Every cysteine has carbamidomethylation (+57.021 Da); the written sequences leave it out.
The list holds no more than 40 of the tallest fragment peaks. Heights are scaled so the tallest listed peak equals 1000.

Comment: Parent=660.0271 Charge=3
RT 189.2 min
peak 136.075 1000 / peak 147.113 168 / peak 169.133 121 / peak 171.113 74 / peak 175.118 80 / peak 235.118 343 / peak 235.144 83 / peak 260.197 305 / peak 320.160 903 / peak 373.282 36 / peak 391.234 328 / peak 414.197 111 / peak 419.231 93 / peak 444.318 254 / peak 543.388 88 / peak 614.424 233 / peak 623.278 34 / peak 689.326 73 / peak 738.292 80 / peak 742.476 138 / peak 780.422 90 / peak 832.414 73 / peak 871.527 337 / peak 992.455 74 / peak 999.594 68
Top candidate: VGYVPTSGAFQEQAVAILK (99%)
Modifications: none | Calculated mass: 1977.0571 Da | Precursor error: +1.2 ppm | Matched intensity: 83% | Backbone bonds with an ion: 12 of 18 | Protein's organism: Pseudomonas putida | Neutral mass: 1977.059 Da | Order not fixed by the main ion series: V1-Y3, P5-A9
Peak labels:
mz,ion
136.075,immonium Y
147.113,y1
171.113,AV internal
260.197,y2
320.160,b3
373.282,y3
391.234,a4
414.197,PTSGA internal
419.231,b4
444.318,y4
543.388,y5
614.424,y6
742.476,y7
780.422,y15^2+
832.414,b9
871.527,y8
999.594,y9

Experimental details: Organism(s): Pseudomonas putida KT2440. Experimental condition: strain: PaW85 (KT2440 isogenic); material: whole cells; genotype: wild type; medium: M9 glucose + casamino acids; time: mid-log phase. Proteins were subjected to digestion with trypsin. Mass spectrometer used: LTQ Orbitrap XL.